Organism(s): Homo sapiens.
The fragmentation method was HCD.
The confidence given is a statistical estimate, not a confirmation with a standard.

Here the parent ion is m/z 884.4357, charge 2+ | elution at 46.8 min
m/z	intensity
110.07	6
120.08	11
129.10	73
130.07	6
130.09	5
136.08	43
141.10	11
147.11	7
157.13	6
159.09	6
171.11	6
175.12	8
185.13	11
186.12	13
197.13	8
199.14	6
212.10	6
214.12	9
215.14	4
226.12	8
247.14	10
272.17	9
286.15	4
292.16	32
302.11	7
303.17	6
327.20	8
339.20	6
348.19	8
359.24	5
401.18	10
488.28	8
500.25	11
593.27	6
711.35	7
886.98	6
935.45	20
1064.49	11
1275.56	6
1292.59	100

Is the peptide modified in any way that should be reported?
No, nothing to report.

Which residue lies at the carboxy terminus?
Arginine, R.

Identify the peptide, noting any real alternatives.
LAYKPMEGNFEEIAR - 99%

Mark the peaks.
120.08: F immonium, 136.08: Y immonium, 157.13: a2, 175.12: y1, 185.13: b2, 292.16: internal YK, 348.19: b3, 359.24: y3, 488.28: y4, 935.45: y8, 1064.49: y9, 1275.56: y11-NH3, 1292.59: y11

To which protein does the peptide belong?
DNA damage-binding protein 1 (DDB1, Q16531), residues 933 to 947.

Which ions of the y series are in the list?
y1, y3, y4, y8, y9 and y11.

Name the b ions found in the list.
b2 and b3.

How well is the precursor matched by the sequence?
The calculated m/z comes out at 884.4404, for an error of -5.3 ppm.